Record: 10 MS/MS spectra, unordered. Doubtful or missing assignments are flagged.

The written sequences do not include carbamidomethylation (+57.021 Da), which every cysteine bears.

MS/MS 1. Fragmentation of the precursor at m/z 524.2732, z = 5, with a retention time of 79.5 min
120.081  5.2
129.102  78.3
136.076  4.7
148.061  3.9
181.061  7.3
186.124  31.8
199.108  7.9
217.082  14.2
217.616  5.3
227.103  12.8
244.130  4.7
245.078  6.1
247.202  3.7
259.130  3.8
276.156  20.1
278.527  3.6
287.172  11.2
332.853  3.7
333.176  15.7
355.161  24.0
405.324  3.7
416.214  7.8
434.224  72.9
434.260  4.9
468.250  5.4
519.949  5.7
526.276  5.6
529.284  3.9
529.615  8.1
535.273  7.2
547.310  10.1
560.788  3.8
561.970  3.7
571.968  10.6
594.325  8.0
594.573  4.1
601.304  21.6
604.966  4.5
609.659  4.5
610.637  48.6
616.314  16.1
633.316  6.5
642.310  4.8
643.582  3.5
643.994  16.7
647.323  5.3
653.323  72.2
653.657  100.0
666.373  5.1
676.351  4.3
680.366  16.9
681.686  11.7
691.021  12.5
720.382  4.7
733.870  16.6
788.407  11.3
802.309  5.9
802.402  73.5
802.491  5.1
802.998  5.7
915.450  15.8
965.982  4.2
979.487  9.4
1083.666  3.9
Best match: DEVRTGTYRQLFHPEQLITGKE - 0.99
PTMs: none
Explained intensity: 68%
Fragment matches: 653.66: b16+++ M+1 | 802.40: b13++ | 434.22: y4 | 653.32: b16+++ | 610.64: b15+++ | 186.12: int(GK) | 355.16: int(PEQ) | 601.30: b5 | 276.16: y2 | 733.87: b12++ | 915.45: b15++ | 333.18: y3 | 217.08: a2 | 227.10: int(PE) | 691.02: b17+++ | 287.17: int(TGK) | 547.31: y5 | 979.49: b16++ | 199.11: int(PE-CO) | 416.21: y4-H2O | 535.27: b13+++ | 245.08: b2 | 526.28: int(QLFH) | 468.25: int(PEQL) | 217.62: y4++ | 120.08: immonium F | 136.08: immonium Y | 148.06: y1 | 259.13: y2-NH3

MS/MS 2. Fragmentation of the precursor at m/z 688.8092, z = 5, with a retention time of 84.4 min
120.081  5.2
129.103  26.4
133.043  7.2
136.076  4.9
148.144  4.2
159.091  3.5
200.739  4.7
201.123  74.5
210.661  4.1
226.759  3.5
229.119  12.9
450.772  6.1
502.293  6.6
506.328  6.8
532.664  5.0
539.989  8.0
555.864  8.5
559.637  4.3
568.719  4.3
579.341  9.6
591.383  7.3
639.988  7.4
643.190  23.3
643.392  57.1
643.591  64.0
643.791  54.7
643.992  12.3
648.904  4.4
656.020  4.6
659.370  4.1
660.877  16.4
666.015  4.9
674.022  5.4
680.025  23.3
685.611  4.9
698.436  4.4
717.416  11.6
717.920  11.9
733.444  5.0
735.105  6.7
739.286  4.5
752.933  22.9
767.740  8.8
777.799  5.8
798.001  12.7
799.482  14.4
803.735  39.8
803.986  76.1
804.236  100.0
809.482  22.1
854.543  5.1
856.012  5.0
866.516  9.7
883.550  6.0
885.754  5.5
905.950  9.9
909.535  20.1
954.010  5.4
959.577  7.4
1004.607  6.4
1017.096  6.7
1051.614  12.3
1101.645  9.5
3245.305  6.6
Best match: DIPGVRFKVVKVANVSLLALYKEKKERPRS - 0.90
PTMs: none
Explained intensity: 47%
Fragment matches: 201.12: a2 | 643.59: y28^5 M+2 | 643.39: y28^5 M+1 | 643.79: y28^5 M+3 | 643.19: y28^5 | 752.93: y12++ | 809.48: y13++ | 909.54: y15++ | 660.88: y10++ | 229.12: b2 | 1051.61: y18++ | 717.92: y11++ M+1 | 717.42: y11++ | 579.34: y9++ | 539.99: y13+++ | 959.58: b18-H2O++ | 502.29: y12+++ | 450.77: y7++ | 120.08: immonium F | 136.08: immonium Y

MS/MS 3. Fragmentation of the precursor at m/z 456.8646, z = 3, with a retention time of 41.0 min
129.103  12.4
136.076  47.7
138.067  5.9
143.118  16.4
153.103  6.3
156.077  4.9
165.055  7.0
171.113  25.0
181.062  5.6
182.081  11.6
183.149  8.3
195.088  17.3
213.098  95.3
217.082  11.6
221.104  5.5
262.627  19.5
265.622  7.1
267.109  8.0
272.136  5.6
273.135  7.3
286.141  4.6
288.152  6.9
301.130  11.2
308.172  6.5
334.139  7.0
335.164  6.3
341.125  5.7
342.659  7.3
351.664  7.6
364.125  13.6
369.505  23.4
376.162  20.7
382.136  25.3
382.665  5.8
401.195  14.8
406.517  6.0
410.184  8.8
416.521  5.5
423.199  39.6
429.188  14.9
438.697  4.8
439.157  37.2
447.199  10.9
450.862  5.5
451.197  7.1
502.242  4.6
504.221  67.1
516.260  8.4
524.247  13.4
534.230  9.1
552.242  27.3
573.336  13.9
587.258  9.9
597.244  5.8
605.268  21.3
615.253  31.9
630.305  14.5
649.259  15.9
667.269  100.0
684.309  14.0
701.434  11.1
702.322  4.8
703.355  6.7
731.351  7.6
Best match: DEHGIDPTGAYHG - 0.99
PTMs: none
Explained intensity: 72%
Fragment matches: 667.27: b6 | 213.10: y2 | 504.22: y5 | 136.08: immonium Y | 423.20: int(HGID) | 439.16: b4 | 552.24: b5 | 382.14: b3 | 171.11: int(GI) | 605.27: y6 | 376.16: y3 | 195.09: y2-H2O | 143.12: int(GI-CO) | 649.26: b6-H2O | 429.19: y4-H2O | 684.31: y7-H2O | 364.13: b3-H2O | 524.25: a5 | 217.08: a2 | 301.13: int(YH) | 447.20: y4 | 587.26: y6-H2O | 534.23: b5-H2O | 267.11: int(EH) | 351.66: y7++ | 273.14: int(YH-CO) | 342.66: y7-H2O++ | 451.20: parent-H2O+++ M+1 | 334.14: b6++ | 308.17: int(HGI) | 382.67: b7++ | 450.86: parent-H2O+++ | 702.32: y7 | 286.14: int(GID)

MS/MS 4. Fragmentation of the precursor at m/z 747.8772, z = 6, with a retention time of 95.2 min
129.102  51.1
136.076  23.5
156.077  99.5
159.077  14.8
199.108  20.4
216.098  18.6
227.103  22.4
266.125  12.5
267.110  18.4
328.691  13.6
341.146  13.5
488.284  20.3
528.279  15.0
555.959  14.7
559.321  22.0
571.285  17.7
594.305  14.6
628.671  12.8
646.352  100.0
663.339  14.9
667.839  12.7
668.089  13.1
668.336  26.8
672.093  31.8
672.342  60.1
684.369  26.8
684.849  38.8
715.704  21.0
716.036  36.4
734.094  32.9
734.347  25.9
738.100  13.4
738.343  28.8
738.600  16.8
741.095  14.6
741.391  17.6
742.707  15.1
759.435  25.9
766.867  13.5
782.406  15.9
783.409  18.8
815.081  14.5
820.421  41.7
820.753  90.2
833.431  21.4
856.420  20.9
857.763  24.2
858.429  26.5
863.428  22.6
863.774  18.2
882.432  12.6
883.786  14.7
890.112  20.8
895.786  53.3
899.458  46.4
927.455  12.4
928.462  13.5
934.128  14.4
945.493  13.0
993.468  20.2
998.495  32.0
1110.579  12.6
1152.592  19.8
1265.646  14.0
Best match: DGERLIGDAAKNQLTTNPENTVFDAKRLIGREWSDSTVQH - 0.90
PTMs: none
Explained intensity: 42%
Fragment matches: 156.08: y1 | 820.75: y21+++ M+1 | 895.79: y23+++ | 899.46: b17++ | 820.42: y21+++ | 684.85: b13++ | 716.04: y18+++ M+1 | 998.50: b10 | 684.37: b6 | 863.43: y22+++ | 833.43: b16-H2O++ | 715.70: y18+++ | 856.42: b8 | 267.11: y2-NH3 | 571.29: b5 | 741.39: b7 | 782.41: y20+++ | 528.28: b15+++ | 928.46: b9 M+1 | 341.15: int(NPE) | 266.13: y2-H2O | 927.46: b9

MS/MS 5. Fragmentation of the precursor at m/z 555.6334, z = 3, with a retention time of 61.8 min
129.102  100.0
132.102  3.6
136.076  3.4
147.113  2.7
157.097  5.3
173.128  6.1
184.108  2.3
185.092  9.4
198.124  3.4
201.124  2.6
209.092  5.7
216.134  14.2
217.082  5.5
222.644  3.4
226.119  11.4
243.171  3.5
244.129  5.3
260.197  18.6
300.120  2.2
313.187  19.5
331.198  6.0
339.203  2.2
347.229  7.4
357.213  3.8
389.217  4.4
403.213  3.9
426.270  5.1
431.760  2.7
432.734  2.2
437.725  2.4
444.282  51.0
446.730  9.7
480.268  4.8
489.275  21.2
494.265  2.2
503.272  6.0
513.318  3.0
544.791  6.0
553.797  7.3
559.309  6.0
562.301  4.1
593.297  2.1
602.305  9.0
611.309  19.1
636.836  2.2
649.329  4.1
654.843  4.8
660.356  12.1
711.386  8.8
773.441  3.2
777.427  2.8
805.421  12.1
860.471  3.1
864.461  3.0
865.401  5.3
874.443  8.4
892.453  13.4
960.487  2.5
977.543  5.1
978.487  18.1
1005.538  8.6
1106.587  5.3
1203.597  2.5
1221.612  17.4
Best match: DKIRYESLTDPSKL - 0.99
PTMs: none
Explained intensity: 66%
Fragment matches: 444.28: y4 | 313.19: int(PSK) | 611.31: b10++ | 260.20: y2 | 1221.61: b10 | 216.13: a2 | 892.45: b7 | 805.42: b6 | 660.36: y6 | 226.12: b2-H2O | 446.73: b7++ | 185.09: int(PS) | 602.31: b10-H2O++ | 711.39: y12++ | 1005.54: b8 | 874.44: b7-H2O | 347.23: y3 | 553.80: b9++ | 173.13: int(SL-CO) | 503.27: b8++ | 544.79: b9-H2O++ | 559.31: y5 | 217.08: int(ES) | 1106.59: b9 | 244.13: b2 | 157.10: int(PS-CO) | 977.54: a8 | 426.27: y4-H2O | 654.84: y11++ | 562.30: int(IRYE) | 403.21: b6++ | 357.21: b3 | 132.10: y1 | 243.17: y2-NH3 | 136.08: immonium Y | 222.64: y4++ | 773.44: y7 | 860.47: y8 | 864.46: a7 | 513.32: b4 | 777.43: a6 | 201.12: int(SL) | 1203.60: b10-H2O | 437.73: b7-H2O++ | 300.12: int(DPS) | 339.20: b3-H2O | 494.27: b8-H2O++

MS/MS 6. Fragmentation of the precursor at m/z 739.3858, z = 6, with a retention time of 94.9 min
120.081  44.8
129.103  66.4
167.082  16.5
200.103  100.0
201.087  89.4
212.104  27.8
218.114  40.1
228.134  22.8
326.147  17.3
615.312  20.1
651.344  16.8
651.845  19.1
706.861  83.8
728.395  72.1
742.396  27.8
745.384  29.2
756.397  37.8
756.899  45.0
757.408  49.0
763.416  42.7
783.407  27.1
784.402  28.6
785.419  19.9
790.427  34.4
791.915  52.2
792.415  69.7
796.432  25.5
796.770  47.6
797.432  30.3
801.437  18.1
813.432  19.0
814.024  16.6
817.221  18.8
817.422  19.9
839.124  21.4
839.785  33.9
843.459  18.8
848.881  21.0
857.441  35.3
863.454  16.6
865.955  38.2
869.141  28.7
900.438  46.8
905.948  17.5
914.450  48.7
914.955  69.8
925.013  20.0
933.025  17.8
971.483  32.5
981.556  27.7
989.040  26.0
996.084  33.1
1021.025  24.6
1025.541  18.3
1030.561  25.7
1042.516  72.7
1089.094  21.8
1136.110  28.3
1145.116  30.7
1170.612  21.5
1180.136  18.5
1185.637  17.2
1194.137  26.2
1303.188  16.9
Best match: DTERLIGDAAKNQVAMNPNNTIFDAKRLIGRKFEDATVQA - 0.90
PTMs: none
Explained intensity: 49%
Fragment matches: 200.10: y2-H2O | 201.09: y2-NH3 | 706.86: b13++ | 1042.52: b10 | 728.40: b6 | 914.96: b17++ M+1 | 792.42: b15++ M+1 | 791.92: b15++ | 914.45: b17++ | 900.44: b8 | 756.90: b14++ M+1 | 120.08: immonium F | 218.11: y2 | 756.40: b14++ | 857.44: b16++ | 971.48: b9 | 783.41: b15-NH3++ | 1170.61: b11 | 615.31: b5 | 785.42: b7 | 905.95: b17-NH3++ | 326.15: int(NPN)

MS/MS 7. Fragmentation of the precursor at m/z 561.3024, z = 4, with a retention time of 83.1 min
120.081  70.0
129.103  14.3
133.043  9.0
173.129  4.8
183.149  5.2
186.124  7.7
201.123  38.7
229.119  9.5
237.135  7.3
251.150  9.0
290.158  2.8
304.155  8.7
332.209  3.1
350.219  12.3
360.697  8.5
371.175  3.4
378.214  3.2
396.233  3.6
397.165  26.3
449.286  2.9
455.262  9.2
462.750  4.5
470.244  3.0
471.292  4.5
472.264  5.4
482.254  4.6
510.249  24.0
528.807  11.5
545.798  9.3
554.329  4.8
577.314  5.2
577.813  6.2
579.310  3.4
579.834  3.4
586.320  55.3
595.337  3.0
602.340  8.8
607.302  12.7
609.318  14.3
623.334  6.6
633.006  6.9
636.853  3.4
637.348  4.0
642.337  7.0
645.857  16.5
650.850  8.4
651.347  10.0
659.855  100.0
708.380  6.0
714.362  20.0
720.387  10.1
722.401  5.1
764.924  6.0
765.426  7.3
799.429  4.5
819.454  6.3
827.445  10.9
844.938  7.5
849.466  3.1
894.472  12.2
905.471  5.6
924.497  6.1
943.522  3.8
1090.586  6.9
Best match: DLGKKKATVDDFPLCVHLVS - 0.99
PTMs: only the fixed ones
Explained intensity: 75%
Fragment matches: 659.86: b12++ | 120.08: immonium F | 586.32: b11++ | 201.12: a2 | 397.17: int(CVH) | 510.25: int(LCVH) | 714.36: y6 | 607.30: int(PLCVH) | 350.22: int(VHL) | 894.47: b16++ | 528.81: b10++ | 827.45: y7 | 720.39: int(PLCVHL) | 651.35: b12-NH3++ | 229.12: b2 | 455.26: y4 | 133.04: immonium C(cam) | 251.15: int(HL) | 650.85: b12-H2O++ | 186.12: int(GK) | 844.94: b15++ | 237.14: int(VH) | 765.43: b14++ M+1 | 642.34: b17+++ | 577.81: b11-NH3++ | 924.50: y8 | 708.38: b13++ | 764.92: b14++ | 577.31: b11-H2O++ | 554.33: y5 | 462.75: y8++ | 471.29: b9++ | 371.18: int(PLC) | 470.24: int(PLCV) | 449.29: int(VHLV)

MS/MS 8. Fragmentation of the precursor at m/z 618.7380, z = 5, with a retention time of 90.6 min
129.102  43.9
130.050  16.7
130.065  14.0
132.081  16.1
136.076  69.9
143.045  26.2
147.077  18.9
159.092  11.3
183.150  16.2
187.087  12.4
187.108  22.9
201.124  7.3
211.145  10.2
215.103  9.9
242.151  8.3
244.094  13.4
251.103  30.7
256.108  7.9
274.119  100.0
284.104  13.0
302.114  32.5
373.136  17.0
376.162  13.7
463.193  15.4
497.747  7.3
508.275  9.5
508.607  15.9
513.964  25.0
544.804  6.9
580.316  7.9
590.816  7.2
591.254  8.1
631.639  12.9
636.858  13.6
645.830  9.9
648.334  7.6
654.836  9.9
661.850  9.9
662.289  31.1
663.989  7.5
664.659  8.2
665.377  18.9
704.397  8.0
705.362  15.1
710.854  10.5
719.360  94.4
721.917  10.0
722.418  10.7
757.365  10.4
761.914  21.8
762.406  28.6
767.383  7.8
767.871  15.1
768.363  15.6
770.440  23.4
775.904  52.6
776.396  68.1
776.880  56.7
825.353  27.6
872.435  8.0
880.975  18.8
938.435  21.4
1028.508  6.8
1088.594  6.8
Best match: DYFERAKRLEEIPLLQKSLEEKQVQ - 0.90
PTMs: none
Explained intensity: 34%
Fragment matches: 719.36: b11++ | 136.08: immonium Y | 775.90: b12++ | 251.10: a2 | 513.96: y13+++ | 770.44: y13++ | 147.08: y1 | 665.38: y11++ | 880.98: b14++ | 130.05: y1-NH3 | 722.42: y12++ M+1 | 710.85: b11-NH3++ | 721.92: y12++ | 645.83: b10-H2O++ | 654.84: b10++ | 767.38: b12-NH3++ | 544.80: y9++ | 1088.59: y9

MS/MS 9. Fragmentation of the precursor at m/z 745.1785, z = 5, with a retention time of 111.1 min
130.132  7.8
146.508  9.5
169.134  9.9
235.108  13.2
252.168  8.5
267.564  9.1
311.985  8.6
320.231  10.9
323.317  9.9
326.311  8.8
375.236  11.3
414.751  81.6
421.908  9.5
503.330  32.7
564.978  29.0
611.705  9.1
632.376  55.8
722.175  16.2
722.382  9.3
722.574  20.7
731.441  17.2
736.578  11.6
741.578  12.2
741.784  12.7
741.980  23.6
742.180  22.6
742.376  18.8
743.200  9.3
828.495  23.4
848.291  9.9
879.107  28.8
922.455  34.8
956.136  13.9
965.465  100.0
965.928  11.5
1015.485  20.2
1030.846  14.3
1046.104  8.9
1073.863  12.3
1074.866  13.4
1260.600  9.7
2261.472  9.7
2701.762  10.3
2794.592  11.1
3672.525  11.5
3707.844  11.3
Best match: DFYTSITRARFEELNADLFRSTMEPVEKSLR - 0.60
Fragment matches: 965.47: b24+++ | 414.75: y7++ | 632.38: y5 | 922.46: b15++ | 503.33: y4 | 564.98: y14+++ | 741.98: parent-H2O^5 M+2 | 828.50: y7 | 742.18: parent-H2O^5 M+3 | 1015.49: b17++ | 731.44: y6 | 722.18: y30^5 | 1030.85: b26+++ | 235.11: a2 | 741.78: parent-H2O^5 M+1 | 1073.86: b27+++ | 741.58: parent-H2O^5 | 375.24: y3 | 722.38: y30^5 M+1 | 252.17: y4++

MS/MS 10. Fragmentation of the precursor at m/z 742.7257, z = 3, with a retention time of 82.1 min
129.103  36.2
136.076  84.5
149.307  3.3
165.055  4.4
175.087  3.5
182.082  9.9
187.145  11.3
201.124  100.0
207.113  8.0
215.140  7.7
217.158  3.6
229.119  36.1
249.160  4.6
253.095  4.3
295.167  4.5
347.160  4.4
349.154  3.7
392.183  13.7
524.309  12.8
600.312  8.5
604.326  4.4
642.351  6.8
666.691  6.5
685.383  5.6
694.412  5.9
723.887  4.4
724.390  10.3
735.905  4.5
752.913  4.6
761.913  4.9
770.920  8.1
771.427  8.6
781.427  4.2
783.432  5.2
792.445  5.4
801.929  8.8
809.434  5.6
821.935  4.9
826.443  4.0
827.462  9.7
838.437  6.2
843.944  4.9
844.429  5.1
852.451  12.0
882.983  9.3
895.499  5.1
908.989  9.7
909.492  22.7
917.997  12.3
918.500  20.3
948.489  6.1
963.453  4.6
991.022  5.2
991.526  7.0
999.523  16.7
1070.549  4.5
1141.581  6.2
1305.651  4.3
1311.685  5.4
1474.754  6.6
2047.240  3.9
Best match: DLYANVRPCKSLDGIKTLY - 0.90
PTMs: only the fixed ones
Explained intensity: 61%
Fragment matches: 201.12: a2 | 136.08: immonium Y | 229.12: b2 | 909.49: y16-NH3++ | 918.50: y16++ M+1 | 999.52: y17++ | 392.18: b3 | 524.31: y4 | 918.00: y16++ | 187.15: int(TL-CO) | 182.08: y1 | 908.99: y16-H2O++ | 600.31: b10-H2O++ | 215.14: int(TL) | 991.53: y17-NH3++ M+1 | 666.69: y17+++ | 694.41: y6 | 809.43: y7 | 991.02: y17-NH3++ | 295.17: y2 | 349.15: int(YAN)

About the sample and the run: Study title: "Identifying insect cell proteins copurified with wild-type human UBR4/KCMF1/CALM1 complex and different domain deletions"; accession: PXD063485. Taxon: Trichoplusia ni. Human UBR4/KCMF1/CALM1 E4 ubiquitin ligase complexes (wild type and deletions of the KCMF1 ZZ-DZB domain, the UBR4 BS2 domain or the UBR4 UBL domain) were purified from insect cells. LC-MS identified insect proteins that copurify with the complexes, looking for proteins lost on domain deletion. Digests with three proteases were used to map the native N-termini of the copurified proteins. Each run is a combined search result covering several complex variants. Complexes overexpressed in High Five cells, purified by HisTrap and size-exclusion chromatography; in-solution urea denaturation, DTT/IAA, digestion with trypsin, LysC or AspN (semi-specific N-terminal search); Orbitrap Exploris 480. The sample: strain: High Five cells; material: purified recombinant human UBR4/KCMF1/CALM1 complex with copurified insect proteins; extract: HisTrap affinity and size-exclusion purification. Proteins were cut into peptides with Asp-N. Fragmentation was carried out by HCD, with Orbitrap Exploris 480 as the instrument.